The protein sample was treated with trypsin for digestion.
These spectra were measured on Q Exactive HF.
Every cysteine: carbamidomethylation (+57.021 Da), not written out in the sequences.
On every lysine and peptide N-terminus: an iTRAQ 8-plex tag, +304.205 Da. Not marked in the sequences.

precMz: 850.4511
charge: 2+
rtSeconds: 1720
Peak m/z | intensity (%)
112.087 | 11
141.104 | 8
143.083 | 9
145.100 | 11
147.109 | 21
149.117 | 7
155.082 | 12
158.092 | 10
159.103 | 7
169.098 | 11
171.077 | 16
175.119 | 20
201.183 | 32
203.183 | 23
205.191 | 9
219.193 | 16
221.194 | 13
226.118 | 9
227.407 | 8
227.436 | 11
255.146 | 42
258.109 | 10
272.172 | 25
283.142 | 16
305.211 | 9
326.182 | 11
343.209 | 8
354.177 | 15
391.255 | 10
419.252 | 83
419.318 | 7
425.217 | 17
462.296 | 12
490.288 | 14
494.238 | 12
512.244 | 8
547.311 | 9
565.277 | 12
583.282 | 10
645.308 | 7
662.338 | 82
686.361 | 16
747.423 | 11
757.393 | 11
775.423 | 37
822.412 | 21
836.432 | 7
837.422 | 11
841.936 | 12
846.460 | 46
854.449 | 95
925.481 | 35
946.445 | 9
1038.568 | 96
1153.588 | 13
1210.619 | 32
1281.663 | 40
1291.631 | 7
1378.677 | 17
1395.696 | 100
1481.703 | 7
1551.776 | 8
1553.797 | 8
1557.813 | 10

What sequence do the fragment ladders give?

The 2+ precursor ion, m/z 850.4511, has neutral mass 1698.888 Da.

y series, read from the C-terminus, beginning at water plus a proton (19.018):
y1 175.119: +156.101 = R
y2 272.172: +97.053 = P
y3 343.209: +71.037 = A
y? 686.361: +343.152 = residues not identified by this step
y? 757.393: +71.032 = A
y? 854.449: +97.056 = P
y? 925.481: +71.032 = A
y? 1038.568: +113.087 = L/I
y? 1153.588: +115.020 = D
y? 1210.619: +57.031 = G
y? 1281.663: +71.044 = A
The gap from the last y ion to the whole peptide (MH+) is 418.23, which corresponds to N with the terminal +304.21

b ions: N-terminus first, starting mass one proton (1.007):
b1 419.252: +418.245 = N with the terminal +304.21
b2 490.288: +71.036 = A
b3 547.311: +57.023 = G
b4 662.338: +115.027 = D
b5 775.423: +113.085 = L/I
b6 846.460: +71.037 = A

That gives NAGDLAPA[gap 343.152]APR; these steps do not settle the rest. Any L could be I.

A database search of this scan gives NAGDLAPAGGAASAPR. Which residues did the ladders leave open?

GGAAS weighs 343.149, for the gap of 343.152.
Peptide mass: 1698.896 Da (calculated).

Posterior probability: 0.99
Annotated peaks: {"112.087": "immonium R-NH3", "141.104": "internal AP-CO", "143.083": "internal AA", "158.092": "y1-NH3", "169.098": "internal AP", "175.119": "y1", "226.118": "internal PAG", "255.146": "y2-NH3", "272.172": "y2", "283.142": "internal PAGG", "305.211": "tag ion", "326.182": "y3-NH3", "343.209": "y3", "354.177": "internal PAGGA", "391.255": "a1", "419.252": "b1", "462.296": "a2", "490.288": "b2", "547.311": "b3", "645.308": "b4-NH3", "662.338": "b4", "686.361": "y8", "757.393": "y9", "775.423": "b5", "836.432": "y10-H2O", "837.422": "y10-NH3", "841.936": "p-NH3²⁺", "846.460": "b6", "854.449": "y10", "925.481": "y11", "1038.568": "y12", "1153.588": "y13", "1210.619": "y14", "1281.663": "y15"}